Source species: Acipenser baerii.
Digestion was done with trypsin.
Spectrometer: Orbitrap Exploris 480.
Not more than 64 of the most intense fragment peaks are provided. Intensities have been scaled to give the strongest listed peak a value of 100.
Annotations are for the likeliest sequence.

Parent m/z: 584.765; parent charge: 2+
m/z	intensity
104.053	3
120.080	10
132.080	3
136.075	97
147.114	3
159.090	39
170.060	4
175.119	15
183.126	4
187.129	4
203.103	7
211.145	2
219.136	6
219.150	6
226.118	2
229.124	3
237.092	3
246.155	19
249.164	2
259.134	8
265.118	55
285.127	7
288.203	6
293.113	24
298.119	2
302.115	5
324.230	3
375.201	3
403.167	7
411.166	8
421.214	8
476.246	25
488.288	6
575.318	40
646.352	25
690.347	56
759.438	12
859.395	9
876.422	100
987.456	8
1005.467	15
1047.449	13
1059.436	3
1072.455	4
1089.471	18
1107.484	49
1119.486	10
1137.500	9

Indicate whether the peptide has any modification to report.
No, there is none to report.

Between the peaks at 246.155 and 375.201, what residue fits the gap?
The residue mass of glutamate (E) is 129.043, which matches the gap of 129.046.

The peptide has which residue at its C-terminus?
R, arginine.

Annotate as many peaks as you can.
Imm-Y	136.075
Imm-W	159.090
y1	175.119
y2	246.155
a2	265.118
b2	293.113
internal WD	302.115
y3	375.201
y4	476.246
y5	575.318
y6	690.347
y7-NH3	859.395
y7	876.422
y8-H2O	987.456
y8	1005.467

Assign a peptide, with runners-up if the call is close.
YEWDVTEAR - confident, 99%